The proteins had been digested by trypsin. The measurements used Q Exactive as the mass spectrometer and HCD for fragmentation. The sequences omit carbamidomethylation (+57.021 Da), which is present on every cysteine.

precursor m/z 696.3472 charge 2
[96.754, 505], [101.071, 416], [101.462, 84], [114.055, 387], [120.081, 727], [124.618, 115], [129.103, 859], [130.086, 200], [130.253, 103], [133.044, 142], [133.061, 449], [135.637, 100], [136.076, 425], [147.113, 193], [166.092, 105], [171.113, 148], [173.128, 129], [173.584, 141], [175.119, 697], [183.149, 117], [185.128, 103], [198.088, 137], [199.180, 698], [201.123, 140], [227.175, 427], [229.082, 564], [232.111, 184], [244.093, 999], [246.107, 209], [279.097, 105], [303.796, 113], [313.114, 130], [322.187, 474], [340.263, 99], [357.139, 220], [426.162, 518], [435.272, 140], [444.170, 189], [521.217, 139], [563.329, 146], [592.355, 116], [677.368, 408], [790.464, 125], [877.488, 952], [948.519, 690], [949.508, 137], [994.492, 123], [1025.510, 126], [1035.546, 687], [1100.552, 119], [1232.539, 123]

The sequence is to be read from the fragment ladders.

Precursor: m/z 696.3472; charge: 2+; neutral mass: 1390.680 Da.

Reading the y ions from the C-terminus, with water plus a proton (19.018) as the start:
y1 175.119: +156.101 = R
y2 322.187: +147.068 = F
y3 435.272: +113.085 = L/I
y4 563.329: +128.057 = Q
y5 677.368: +114.039 = N
y6 790.464: +113.096 = L/I
y7 877.488: +87.024 = S
y8 948.519: +71.031 = A
y9 1035.546: +87.027 = S
Subtracting the last y ion from MH+: 356.14 = an unread stretch

For the b series, read from the N-terminus and start from a proton (1.007):
b1 114.055: +113.048 = A with the terminal +42.01
b2 229.082: +115.027 = D
b3 357.139: +128.057 = Q
b4 444.170: +87.031 = S

The match is the peptide [+42.0106]-ADQSASLNQLFR. Its calculated mass is 1390.684 Da. Note that the steps do not separate L from I.

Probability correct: 0.99
Annotation:
175.119  y1
322.187  y2
435.272  y3
563.329  y4
677.368  y5
790.464  y6
877.488  y7
948.519  y8
1035.546  y9
114.055  b1
229.082  b2
357.139  b3
444.170  b4
426.162  b4-H2O
173.128  internal-SL-CO
201.123  internal-SL
244.093  internal-DQ
246.107  internal-SAS
101.071  imm. Q
120.081  imm. F